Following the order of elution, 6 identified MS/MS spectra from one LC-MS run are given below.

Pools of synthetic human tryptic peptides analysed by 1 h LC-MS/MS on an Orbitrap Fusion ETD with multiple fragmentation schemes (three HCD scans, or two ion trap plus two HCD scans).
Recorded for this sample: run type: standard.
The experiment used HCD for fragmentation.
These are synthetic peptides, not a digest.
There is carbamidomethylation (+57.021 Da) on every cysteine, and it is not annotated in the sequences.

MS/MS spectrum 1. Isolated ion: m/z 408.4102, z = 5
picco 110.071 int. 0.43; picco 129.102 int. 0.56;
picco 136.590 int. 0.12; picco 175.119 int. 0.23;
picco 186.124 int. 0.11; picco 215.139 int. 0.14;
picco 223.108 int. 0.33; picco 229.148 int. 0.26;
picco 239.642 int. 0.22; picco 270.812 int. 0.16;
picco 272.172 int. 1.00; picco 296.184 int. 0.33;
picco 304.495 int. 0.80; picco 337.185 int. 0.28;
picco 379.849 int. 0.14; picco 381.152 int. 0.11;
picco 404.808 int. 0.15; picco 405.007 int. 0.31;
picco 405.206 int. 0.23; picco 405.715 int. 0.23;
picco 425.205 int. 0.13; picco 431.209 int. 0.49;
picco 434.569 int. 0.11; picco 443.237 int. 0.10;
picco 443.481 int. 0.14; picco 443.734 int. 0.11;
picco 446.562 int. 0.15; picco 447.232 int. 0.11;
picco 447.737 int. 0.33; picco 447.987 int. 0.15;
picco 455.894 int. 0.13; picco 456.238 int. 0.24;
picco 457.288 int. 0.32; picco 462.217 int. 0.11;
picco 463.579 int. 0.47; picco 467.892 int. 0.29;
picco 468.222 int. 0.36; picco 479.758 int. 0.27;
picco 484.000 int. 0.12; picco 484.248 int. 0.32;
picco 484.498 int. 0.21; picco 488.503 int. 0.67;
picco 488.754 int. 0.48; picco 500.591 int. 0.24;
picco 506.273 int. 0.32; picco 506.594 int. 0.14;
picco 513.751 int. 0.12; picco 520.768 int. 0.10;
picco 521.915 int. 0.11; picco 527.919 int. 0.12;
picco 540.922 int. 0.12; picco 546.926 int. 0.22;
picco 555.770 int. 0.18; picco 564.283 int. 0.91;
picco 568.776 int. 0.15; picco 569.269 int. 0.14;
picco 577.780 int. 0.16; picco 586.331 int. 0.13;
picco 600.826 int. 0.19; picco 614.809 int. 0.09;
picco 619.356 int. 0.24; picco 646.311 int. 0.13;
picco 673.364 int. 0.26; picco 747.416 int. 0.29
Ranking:
- SYRVIQHQDTHSEGKPR	confident
Bond coverage: 13 of 16; Residues the ladder does not order: S1-V4
Assigned peaks:
| m/z | ion |
|---|---|
| 272.172 | y2 |
| 564.283 | b9++ |
| 304.495 | y8+++ |
| 431.209 | y11+++ |
| 110.071 | imm. H |
| 223.108 | a2 |
| 457.288 | y4 |
| 506.273 | b4 |
| 405.007 | prec-NH3^5 |
| 747.416 | b6 |
| 337.185 | y6++ |
| 673.364 | y6 |
| 229.148 | y4++ |
| 619.356 | b5 |
| 456.238 | y8++ |
| 175.119 | y1 |
| 405.715 | y7++ |
| 405.206 | prec-NH3^5 13C |
| 546.926 | b14+++ |
| 555.770 | b9-NH3++ |
| 270.812 | y7+++ |
| 577.780 | y10++ |
| 404.808 | prec-H2O^5 |
| 568.776 | y10-H2O++ |
| 569.269 | y10-NH3++ |
| 646.311 | y11++ |
| 586.331 | y5 |
| 455.894 | b11+++ |
| 136.590 | y2++ |
| 527.919 | b13+++ |
| 513.751 | y9++ |
| 381.152 | internal HQD |
| 447.232 | y8-H2O++ |
| 186.124 | internal GK |
| 614.809 | b10++ |

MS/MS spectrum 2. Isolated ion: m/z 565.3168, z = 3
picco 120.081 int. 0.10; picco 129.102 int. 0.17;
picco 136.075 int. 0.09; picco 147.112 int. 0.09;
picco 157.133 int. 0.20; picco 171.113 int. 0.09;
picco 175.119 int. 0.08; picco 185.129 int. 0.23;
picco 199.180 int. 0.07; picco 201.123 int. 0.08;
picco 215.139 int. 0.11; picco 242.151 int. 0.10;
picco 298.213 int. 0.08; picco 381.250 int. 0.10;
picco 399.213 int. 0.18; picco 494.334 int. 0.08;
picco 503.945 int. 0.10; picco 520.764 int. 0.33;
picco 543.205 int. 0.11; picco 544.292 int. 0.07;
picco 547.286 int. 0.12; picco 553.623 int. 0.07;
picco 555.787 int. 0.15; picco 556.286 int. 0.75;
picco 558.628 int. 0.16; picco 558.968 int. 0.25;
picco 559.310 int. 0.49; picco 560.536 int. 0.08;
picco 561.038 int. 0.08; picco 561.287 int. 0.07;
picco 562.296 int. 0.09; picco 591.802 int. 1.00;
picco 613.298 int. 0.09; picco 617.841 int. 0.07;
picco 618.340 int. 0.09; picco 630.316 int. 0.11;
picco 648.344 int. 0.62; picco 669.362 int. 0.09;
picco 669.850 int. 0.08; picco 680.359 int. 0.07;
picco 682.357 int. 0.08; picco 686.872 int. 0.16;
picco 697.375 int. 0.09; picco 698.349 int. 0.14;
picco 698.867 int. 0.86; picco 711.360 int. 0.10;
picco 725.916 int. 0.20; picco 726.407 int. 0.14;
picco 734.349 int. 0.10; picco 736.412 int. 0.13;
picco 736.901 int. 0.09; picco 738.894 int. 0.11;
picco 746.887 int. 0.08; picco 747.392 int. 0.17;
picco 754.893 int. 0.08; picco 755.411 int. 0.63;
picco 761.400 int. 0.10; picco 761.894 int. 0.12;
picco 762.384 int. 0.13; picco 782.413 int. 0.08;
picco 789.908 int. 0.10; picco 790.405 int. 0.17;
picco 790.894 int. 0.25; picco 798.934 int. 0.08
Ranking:
- ALLTLAAGADGPPRQSR	fairly confident
Bond coverage: 7 of 16; Residues the ladder does not order: A1-L2, G8-S16
Assigned peaks:
| m/z | ion |
|---|---|
| 591.802 | y12++ |
| 698.867 | y14++ |
| 556.286 | y11++ |
| 755.411 | y15++ |
| 648.344 | y13++ |
| 559.310 | prec-H2O+++ |
| 520.764 | y10++ |
| 185.129 | b2 |
| 157.133 | a2 |
| 215.139 | internal LT |
| 381.250 | b4-H2O |
| 503.945 | y15+++ |
| 298.213 | b3 |
| 494.334 | b5-H2O |
| 175.119 | y1 |

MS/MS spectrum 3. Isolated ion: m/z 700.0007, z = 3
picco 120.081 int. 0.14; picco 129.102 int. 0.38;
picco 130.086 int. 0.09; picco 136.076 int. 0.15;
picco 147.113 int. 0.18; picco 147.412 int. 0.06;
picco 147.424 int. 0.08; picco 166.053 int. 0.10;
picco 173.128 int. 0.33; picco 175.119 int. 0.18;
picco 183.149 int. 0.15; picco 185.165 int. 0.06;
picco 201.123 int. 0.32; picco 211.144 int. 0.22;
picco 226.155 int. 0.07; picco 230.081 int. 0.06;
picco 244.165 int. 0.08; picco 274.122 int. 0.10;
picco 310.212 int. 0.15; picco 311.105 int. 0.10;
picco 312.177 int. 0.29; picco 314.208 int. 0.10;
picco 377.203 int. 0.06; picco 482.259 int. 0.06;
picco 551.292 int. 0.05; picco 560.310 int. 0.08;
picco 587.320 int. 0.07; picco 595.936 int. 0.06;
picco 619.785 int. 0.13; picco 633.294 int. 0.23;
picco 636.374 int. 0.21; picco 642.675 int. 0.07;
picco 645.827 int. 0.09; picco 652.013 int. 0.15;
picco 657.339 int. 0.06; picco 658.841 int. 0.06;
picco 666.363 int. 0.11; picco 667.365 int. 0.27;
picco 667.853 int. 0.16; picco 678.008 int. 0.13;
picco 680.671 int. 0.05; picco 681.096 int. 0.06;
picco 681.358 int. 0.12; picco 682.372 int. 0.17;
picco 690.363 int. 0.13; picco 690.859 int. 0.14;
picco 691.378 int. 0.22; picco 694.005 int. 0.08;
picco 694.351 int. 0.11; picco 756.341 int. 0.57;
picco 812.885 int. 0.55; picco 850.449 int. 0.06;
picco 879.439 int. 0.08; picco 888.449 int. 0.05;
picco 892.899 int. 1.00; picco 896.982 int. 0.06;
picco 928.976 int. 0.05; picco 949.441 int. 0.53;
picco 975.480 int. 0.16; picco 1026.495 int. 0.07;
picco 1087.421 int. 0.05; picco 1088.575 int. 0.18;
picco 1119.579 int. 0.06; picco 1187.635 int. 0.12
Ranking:
- SLLCLLCSSSQEHRDHR	fairly confident
Bond coverage: 7 of 16; Residues the ladder does not order: S1-L2, L6-C7, S8-D15
Assigned peaks:
| m/z | ion |
|---|---|
| 892.899 | y14++ |
| 756.341 | y12++ |
| 812.885 | y13++ |
| 949.441 | y15++ |
| 173.128 | a2 |
| 201.123 | b2 |
| 312.177 | y2 |
| 633.294 | y15+++ |
| 175.119 | y1 |
| 619.785 | y10++ |
| 314.208 | b3 |
| 274.122 | internal LC |
| 587.320 | b5 |

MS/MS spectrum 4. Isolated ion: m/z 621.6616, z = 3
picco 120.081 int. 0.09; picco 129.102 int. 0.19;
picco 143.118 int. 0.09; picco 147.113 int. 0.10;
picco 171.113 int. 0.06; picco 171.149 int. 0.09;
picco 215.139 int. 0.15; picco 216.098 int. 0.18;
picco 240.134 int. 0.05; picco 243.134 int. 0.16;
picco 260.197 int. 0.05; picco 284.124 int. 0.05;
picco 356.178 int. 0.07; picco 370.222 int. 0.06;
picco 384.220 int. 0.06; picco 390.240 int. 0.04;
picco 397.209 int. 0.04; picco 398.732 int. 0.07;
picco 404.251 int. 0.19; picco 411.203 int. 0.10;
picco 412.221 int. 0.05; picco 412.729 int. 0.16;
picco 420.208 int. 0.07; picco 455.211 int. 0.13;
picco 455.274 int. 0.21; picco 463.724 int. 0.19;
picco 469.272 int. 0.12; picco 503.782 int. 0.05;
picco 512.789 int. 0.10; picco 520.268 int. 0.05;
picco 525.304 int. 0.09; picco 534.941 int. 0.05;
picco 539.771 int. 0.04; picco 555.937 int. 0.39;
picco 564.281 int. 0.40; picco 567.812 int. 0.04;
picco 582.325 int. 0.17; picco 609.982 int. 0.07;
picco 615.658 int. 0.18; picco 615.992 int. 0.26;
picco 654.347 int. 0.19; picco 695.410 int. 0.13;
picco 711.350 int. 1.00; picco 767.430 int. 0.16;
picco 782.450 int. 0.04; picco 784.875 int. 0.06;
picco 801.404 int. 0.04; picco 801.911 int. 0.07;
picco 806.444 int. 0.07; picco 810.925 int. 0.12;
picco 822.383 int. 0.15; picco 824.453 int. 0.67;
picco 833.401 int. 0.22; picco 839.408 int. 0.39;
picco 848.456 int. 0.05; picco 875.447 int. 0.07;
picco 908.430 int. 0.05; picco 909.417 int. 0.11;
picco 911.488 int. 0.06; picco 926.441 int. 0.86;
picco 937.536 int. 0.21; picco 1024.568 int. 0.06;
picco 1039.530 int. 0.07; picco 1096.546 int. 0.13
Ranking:
- LEKGPELGLSQFCGSLK	confident
Bond coverage: 13 of 16; Residues the ladder does not order: K3-P5, G14-S15
Assigned peaks:
| m/z | ion |
|---|---|
| 711.350 | y6 |
| 926.441 | y8 |
| 824.453 | b8 |
| 564.281 | y5 |
| 839.408 | y7 |
| 615.992 | prec-NH3+++ |
| 937.536 | b9 |
| 129.102 | y1-H2O |
| 463.724 | y8++ |
| 404.251 | y4 |
| 654.347 | b6 |
| 615.658 | prec-H2O+++ |
| 216.098 | internal SQ |
| 412.729 | b8++ |
| 767.430 | b7 |
| 243.134 | b2 |
| 822.383 | y7-NH3 |
| 215.139 | a2 |
| 455.211 | y8-NH3++ |
| 1096.546 | y10 |
| 810.925 | y15++ |
| 469.272 | b9++ |
| 909.417 | y8-NH3 |
| 512.789 | b10++ |
| 411.203 | y7-H2O++ |
| 147.113 | y1 |
| 143.118 | internal LG-CO |
| 120.081 | imm. F |
| 525.304 | b5 |
| 1039.530 | y9 |
| 875.447 | y16++ |
| 806.444 | b8-H2O |
| 356.178 | y6++ |
| 420.208 | y7++ |
| 171.113 | internal LG |
| 384.220 | b7++ |
| 1024.568 | b10 |
| 520.268 | y9++ |
| 503.782 | b10-H2O++ |
| 908.430 | y8-H2O |
| 412.221 | internal EKGP |
| 260.197 | y2 |
| 284.124 | internal GPE |
| 397.209 | internal GPEL |
| 567.812 | b11-H2O++ |
| 539.771 | y10-H2O++ |

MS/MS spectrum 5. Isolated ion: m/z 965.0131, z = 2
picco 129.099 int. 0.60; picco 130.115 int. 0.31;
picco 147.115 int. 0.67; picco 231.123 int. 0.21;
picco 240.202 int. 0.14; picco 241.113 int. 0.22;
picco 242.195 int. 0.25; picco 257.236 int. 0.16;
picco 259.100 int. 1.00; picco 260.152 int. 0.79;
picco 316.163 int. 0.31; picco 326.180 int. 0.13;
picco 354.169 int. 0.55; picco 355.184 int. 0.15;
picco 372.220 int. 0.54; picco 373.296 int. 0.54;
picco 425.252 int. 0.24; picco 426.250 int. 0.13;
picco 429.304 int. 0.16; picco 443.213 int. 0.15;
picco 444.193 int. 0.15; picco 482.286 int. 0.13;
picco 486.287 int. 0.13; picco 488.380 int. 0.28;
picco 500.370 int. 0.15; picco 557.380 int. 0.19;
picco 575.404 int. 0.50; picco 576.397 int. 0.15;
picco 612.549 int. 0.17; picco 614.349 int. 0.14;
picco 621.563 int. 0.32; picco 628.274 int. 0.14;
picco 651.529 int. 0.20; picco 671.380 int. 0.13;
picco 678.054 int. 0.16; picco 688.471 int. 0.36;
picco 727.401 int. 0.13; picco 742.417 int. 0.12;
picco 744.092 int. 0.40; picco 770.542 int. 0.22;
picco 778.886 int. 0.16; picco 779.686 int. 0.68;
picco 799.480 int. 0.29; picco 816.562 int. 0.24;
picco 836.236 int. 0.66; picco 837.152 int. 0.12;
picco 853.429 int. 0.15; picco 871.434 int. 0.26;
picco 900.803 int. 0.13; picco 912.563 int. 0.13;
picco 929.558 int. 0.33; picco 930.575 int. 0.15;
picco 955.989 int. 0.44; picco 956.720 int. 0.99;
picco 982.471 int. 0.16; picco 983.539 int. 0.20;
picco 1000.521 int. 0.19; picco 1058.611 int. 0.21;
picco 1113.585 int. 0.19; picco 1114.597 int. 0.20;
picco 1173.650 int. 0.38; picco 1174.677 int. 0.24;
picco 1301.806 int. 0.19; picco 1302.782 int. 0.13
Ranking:
- EELAGQKDELQLSDLLK	fairly confident
Bond coverage: 6 of 16; Residues the ladder does not order: E1-A4, G5-K7, L10-D14
Assigned peaks:
| m/z | ion |
|---|---|
| 147.115 | y1 |
| 354.169 | b3-H2O |
| 955.989 | prec-H2O++ |
| 1173.650 | y10 |
| 929.558 | y8 |
| 871.434 | b8 |
| 1058.611 | y9 |
| 778.886 | b14++ |
| 982.471 | b9-H2O |
| 443.213 | b4 |
| 912.563 | y8-NH3 |

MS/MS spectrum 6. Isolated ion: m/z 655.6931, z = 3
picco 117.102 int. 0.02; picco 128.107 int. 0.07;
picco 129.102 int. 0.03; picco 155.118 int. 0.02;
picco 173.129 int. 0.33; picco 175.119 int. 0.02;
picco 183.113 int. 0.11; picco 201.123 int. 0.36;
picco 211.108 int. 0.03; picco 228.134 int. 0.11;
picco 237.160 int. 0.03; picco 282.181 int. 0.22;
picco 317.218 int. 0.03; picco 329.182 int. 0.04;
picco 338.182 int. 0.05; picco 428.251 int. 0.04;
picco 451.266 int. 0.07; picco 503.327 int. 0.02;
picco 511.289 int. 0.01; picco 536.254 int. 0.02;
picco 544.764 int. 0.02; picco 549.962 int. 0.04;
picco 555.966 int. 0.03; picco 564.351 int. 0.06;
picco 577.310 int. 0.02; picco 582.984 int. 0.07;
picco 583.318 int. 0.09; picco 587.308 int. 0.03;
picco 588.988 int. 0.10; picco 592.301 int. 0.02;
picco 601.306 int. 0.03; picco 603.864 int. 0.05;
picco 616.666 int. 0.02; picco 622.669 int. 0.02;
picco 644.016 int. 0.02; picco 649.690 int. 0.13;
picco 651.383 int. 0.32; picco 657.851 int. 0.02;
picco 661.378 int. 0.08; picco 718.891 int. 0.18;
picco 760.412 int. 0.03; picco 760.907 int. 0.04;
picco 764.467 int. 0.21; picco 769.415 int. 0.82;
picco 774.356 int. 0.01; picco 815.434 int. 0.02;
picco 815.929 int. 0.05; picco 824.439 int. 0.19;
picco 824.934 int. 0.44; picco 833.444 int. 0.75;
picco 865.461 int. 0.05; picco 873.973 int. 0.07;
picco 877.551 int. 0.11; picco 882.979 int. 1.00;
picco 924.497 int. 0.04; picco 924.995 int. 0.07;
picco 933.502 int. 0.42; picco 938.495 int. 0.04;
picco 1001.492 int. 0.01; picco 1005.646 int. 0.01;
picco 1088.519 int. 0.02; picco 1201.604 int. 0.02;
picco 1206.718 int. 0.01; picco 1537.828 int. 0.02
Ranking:
- VTVQTDDSNKLLSLLYR	confident
Bond coverage: 15 of 16; Residues the ladder does not order: S8-N9
Assigned peaks:
| m/z | ion |
|---|---|
| 882.979 | y15++ |
| 769.415 | y13++ |
| 833.444 | y14++ |
| 824.934 | y14-NH3++ |
| 933.502 | y16++ |
| 201.123 | b2 |
| 173.129 | a2 |
| 651.383 | y5 |
| 282.181 | b3-H2O |
| 764.467 | y6 |
| 824.439 | y14-H2O++ |
| 718.891 | y12++ |
| 649.690 | prec-H2O+++ |
| 228.134 | internal VQ |
| 183.113 | b2-H2O |
| 877.551 | y7 |
| 588.988 | y15+++ |
| 661.378 | y11++ |
| 451.266 | y3 |
| 924.995 | y16-NH3++ |
| 873.973 | y15-H2O++ |
| 564.351 | y4 |
| 603.864 | y10++ |
| 338.182 | y2 |
| 428.251 | b4 |
| 924.497 | y16-H2O++ |
| 329.182 | internal TVQ |
| 760.907 | y13-NH3++ |
| 601.306 | b11++ |
| 760.412 | y13-H2O++ |
| 555.966 | y14+++ |
| 1201.604 | b11 |
| 175.119 | y1 |
| 1088.519 | b10 |
| 622.669 | y16+++ |
| 592.301 | b11-H2O++ |
| 544.764 | b10++ |
| 1537.828 | y13 |
| 536.254 | b10-NH3++ |
| 503.327 | y8++ |
| 657.851 | b12++ |
| 1005.646 | y8 |
| 1206.718 | y10 |
| 511.289 | b5-H2O |